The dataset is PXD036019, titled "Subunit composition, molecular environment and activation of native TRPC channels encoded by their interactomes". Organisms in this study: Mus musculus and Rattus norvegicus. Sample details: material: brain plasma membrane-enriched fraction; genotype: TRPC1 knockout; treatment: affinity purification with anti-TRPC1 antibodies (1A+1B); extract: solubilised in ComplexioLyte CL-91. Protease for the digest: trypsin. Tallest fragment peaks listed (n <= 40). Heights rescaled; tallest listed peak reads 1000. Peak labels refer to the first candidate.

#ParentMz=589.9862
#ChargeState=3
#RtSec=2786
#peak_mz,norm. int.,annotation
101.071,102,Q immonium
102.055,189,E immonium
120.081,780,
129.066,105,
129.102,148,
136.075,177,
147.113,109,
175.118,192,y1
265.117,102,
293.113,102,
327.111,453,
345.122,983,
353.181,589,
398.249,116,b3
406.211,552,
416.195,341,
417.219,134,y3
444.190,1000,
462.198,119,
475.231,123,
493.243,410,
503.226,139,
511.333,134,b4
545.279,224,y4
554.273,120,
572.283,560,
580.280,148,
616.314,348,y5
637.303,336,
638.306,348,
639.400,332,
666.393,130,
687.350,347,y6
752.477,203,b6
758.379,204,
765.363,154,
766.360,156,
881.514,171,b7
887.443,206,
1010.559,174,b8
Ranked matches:
- RLQLQLEEAAAQNQR - almost certain
Mods: none
Molecular formula: C73H126N26O25
Backbone bonds with an ion: 10 of 14
Neutral mass: 1766.937 Da
Stretches of unproven order: R1-Q3, Q5-L6, N13-Q14